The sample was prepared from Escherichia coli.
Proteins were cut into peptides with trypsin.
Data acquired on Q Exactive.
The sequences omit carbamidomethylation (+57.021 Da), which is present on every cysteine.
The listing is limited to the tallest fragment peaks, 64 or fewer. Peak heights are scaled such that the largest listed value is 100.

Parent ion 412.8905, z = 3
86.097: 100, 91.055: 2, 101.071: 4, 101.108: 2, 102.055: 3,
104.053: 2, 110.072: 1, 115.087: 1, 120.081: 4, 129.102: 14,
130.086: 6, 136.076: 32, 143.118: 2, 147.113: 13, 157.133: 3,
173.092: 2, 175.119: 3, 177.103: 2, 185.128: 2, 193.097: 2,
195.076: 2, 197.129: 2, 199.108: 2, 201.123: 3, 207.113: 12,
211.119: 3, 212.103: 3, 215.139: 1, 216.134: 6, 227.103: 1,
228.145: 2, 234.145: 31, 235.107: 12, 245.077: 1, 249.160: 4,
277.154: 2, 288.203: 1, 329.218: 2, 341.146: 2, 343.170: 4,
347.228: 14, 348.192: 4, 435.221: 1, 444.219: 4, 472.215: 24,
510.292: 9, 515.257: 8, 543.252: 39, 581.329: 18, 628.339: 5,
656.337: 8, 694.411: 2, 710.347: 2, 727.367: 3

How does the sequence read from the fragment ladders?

At charge 3+, a precursor m/z of 412.8905 gives a neutral mass of 1235.650 Da.

y series, read from the C-terminus, starting from water plus a proton (19.018):
y1 147.113: +128.095 = K
y2 234.145: +87.032 = S
y3 347.228: +113.083 = L/I
y4 510.292: +163.064 = Y
y5 581.329: +71.037 = A
y6 694.411: +113.082 = L/I
Gap between the last y ion and the whole peptide (MH+): 542.25 = an unresolved gap

b ladder, read from the N-terminal end, beginning with a proton (1.007):
b2 228.145: +227.138 = a mass that would fit A + R, or L/I + N, or Q + V
b3 343.170: +115.025 = D
b4 472.215: +129.045 = E
b5 543.252: +71.037 = A
b6 656.337: +113.085 = L/I
b7 727.367: +71.030 = A

Result: (227.138 Da)DEALAYLSK, incomplete where a mass is shown. Any L could be I.

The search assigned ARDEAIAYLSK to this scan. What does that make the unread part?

227.138 Da is AR, whose residues add up to 227.138.
The whole peptide comes to 1235.651 Da, against 1235.650 measured.

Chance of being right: 99%
Marked peaks: 86.097: Imm-L/I, 101.108: Imm-K, 102.055: Imm-E, 129.102: y1-H2O, 130.086: y1-NH3, 136.076: Imm-Y, 147.113: y1, 157.133: int(AI-CO), 185.128: int(AI), 201.123: int(LS), 207.113: int(AY-CO), 211.119: b2-NH3, 216.134: y2-H2O, 228.145: b2, 234.145: y2, 235.107: int(AY), 245.077: int(DE), 249.160: int(YL-CO), 277.154: int(YL), 329.218: y3-H2O, 343.170: b3, 347.228: y3, 348.192: int(IAY), 435.221: int(AYLS), 444.219: a4, 472.215: b4, 510.292: y4, 515.257: a5, 543.252: b5, 581.329: y5, 628.339: a6, 656.337: b6, 694.411: y6, 710.347: b7-NH3, 727.367: b7